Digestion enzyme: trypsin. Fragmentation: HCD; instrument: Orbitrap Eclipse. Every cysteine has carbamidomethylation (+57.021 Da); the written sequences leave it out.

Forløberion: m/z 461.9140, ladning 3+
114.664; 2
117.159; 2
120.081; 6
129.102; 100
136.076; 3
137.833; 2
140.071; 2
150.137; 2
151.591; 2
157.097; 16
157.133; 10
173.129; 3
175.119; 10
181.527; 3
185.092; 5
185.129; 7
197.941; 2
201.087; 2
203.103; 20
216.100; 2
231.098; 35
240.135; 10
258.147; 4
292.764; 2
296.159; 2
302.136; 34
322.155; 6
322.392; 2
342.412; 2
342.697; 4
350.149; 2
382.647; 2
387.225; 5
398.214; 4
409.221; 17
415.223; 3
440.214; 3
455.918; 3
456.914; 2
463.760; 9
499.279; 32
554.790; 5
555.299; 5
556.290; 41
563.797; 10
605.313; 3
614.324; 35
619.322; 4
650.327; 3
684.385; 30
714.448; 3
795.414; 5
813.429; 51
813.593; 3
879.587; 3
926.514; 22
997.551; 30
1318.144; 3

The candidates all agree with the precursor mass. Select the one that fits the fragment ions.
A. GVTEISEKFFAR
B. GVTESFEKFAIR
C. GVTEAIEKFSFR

C - GVTEAIEKFSFR. The number of matched b and y ions is 8 for A, 8 for B and 15 for C.

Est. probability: 0.99
Peaks accounted for:
120.081 → imm F
129.102 → a_2
157.097 → b_2
157.133 → internal AI-CO
175.119 → y_1
185.129 → internal AI
201.087 → internal EA
203.103 → internal TE-CO
231.098 → internal TE
240.135 → b_3-H2O
258.147 → b_3
302.136 → internal TEA
342.697 → y_5++
398.214 → y_6-H2O++
409.221 → y_3
415.223 → internal TEAI
440.214 → b_5-H2O
463.760 → y_7++
499.279 → y_8++
554.790 → y_9-H2O++
556.290 → y_4
563.797 → y_9++
605.313 → b_11++
614.324 → y_10++
684.385 → y_5
795.414 → y_6-H2O
813.429 → y_6
926.514 → y_7
997.551 → y_8